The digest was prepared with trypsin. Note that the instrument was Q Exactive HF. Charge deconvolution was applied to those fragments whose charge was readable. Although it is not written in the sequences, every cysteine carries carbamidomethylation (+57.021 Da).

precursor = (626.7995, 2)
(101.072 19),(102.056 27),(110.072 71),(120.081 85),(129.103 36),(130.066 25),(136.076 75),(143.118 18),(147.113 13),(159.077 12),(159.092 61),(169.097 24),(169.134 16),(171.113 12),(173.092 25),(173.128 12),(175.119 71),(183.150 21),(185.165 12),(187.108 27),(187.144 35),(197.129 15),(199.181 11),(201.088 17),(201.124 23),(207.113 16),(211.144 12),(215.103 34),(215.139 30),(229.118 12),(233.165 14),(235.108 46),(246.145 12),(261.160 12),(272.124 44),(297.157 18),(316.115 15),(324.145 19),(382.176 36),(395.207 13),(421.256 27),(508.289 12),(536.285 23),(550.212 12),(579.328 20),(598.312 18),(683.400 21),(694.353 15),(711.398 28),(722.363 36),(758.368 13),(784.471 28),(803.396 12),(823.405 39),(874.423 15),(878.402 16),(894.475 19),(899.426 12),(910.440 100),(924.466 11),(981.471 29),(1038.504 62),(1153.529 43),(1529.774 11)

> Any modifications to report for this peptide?
The answer is no.

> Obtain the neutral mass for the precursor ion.
M = (m/z − 1.00728) × 2 = 1251.584 Da.

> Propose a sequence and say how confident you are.
VDGASTWDVFR
Chance of being right: 0.99

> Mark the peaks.
120.081 is F immonium, 159.092 is W immonium, 175.119 is y(1), 187.108 is a(2), 215.103 is b(2), 272.124 is b(3), 421.256 is y(3), 536.285 is y(4), 722.363 is y(5), 823.405 is y(6), 910.440 is y(7), 981.471 is y(8), 1038.504 is y(9), 1153.529 is y(10)

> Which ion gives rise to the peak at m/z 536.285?
The peak at m/z 536.285 belongs to y(4), i.e. the last 4 residues (DVFR), charge 1+.

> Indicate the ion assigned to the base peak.
Identity of m/z 910.440: y(7) - the last 7 residues (STWDVFR), charge 1+.

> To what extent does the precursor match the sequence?
m/z calculated: 626.8015. Resulting error: -3.2 ppm.

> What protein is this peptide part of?
Trehalose transport system permease protein SugA (sugA2, A0ABY3ZEX4), residues 231 to 241.